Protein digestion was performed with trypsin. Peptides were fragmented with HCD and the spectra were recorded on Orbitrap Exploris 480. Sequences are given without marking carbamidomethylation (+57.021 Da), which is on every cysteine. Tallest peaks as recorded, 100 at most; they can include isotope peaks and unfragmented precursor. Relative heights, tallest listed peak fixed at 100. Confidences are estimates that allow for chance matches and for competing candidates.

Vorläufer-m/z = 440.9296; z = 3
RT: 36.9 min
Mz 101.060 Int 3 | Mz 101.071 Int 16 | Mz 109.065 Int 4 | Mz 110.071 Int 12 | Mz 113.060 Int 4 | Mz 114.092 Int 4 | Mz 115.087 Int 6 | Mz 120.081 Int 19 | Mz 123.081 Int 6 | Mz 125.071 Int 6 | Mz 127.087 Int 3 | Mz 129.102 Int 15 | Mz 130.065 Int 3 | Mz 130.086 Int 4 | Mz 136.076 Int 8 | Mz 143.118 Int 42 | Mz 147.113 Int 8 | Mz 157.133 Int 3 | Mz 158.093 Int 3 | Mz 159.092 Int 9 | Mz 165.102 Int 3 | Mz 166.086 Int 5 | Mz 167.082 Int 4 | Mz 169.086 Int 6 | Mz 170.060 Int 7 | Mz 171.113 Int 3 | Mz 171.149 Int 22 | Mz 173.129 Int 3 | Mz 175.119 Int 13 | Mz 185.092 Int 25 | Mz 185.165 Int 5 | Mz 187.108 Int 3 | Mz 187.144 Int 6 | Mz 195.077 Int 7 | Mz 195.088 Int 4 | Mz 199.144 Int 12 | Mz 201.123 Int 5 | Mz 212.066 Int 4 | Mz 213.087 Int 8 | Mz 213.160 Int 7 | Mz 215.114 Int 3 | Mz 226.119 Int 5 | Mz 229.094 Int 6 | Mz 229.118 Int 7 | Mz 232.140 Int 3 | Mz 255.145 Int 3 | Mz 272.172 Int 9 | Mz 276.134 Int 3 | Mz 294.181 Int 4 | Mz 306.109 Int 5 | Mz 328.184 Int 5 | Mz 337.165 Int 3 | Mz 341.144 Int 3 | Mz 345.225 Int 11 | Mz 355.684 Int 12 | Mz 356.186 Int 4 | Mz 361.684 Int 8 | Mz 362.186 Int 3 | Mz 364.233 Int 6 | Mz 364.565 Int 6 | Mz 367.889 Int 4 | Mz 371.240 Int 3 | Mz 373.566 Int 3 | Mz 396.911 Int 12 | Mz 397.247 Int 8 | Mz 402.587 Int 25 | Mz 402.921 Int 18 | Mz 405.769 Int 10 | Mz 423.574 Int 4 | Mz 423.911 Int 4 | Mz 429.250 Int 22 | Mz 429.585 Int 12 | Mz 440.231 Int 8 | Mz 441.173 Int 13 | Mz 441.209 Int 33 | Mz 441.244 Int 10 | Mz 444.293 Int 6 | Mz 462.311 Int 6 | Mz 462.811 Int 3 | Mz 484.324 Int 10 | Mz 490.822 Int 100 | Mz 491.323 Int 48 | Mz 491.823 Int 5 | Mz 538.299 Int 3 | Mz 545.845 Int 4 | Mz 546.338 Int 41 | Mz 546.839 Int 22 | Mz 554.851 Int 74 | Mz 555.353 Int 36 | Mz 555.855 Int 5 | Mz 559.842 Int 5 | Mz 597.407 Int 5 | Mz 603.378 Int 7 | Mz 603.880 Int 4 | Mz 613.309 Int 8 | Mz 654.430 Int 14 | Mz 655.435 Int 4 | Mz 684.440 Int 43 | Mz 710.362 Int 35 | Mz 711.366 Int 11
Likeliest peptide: DPQGIRPLVLGR (0.99)
Monoisotopic mass: 1319.7674 Da | Matched intensity: 46% | Cleavages seen: 10 of 11 | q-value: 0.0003 | Order not shown by the fragments: P7-L8
Marked peaks:
ion	m/z
y9(2+)	490.822
y10(2+)	554.851
y9(2+) 13C	491.323
y10-NH3(2+)	546.338
y10(2+) 13C	555.353
a2	185.092
y11(3+)	402.587
y10-NH3(2+) 13C	546.839
y11(3+) 13C	402.921
Imm-Q	101.071
y6	654.430
y1	175.119
y3	345.225
y7(2+)	405.769
b2	213.087
b2-H2O	195.077
y11(2+)	603.378
y4	444.293
y8(2+)	462.311
y10(2+) 13C2	555.855
y9(2+) 13C2	491.823
y11(2+) 13C	603.880
y6 13C	655.435
y2-NH3	215.114
y1-NH3	158.093
b3	341.144
y8(2+) 13C	462.811
y2	232.140
Likely co-fragmented peptide: VVSLIVPR, charge 2, m/z 441.79; its peaks: b2 199.144, y2 272.172, y3 371.240, y4 484.324, y5 597.407, y6 684.440